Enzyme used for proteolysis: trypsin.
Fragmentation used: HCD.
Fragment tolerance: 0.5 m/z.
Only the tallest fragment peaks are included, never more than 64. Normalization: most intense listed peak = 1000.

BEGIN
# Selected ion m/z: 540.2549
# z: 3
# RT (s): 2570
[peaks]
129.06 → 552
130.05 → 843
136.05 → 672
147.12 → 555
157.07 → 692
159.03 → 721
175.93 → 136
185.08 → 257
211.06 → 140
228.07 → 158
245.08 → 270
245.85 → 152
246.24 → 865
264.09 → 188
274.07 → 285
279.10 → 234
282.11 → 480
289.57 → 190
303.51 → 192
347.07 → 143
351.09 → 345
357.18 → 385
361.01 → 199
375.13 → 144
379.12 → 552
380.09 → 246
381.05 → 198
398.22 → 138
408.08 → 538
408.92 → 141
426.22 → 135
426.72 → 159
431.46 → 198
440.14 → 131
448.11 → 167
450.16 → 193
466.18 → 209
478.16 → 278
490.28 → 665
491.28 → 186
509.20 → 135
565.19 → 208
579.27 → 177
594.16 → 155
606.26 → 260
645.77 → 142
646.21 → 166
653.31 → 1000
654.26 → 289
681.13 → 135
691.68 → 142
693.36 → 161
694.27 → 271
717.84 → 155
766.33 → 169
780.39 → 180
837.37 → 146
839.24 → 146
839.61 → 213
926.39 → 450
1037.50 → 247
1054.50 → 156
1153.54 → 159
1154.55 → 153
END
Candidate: SPGSHVQSWYDEVK
Confidence in the match: 0.99
Alternatives: -
Formula: C72H103N19O24
Monoisotopic mass: 1617.7423 Da
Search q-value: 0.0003
Measured neutral mass: 1617.743 Da
Peak annotations: y1-H2O (129.06) | y1-NH3 (130.05) | Y immonium (136.05) | y1 (147.12) | a2 (157.07) | W immonium (159.03) | b2 (185.08) | y2 (246.24) | b7²⁺ (347.07) | y3-H2O (357.18) | y3 (375.13) | b5-H2O (448.11) | b5 (466.18) | y4 (490.28) | y4 iso1 (491.28) | b6 or b10²⁺ (565.19) | y10²⁺ (645.77) | y5 (653.31) | y5 iso1 (654.26) | b7 (693.36) | y12²⁺ (717.84) | y13²⁺ (766.33) | b8 (780.39) | y7 (926.39) | y8-NH3 (1037.50) | y8 (1054.50) | y9 (1153.54)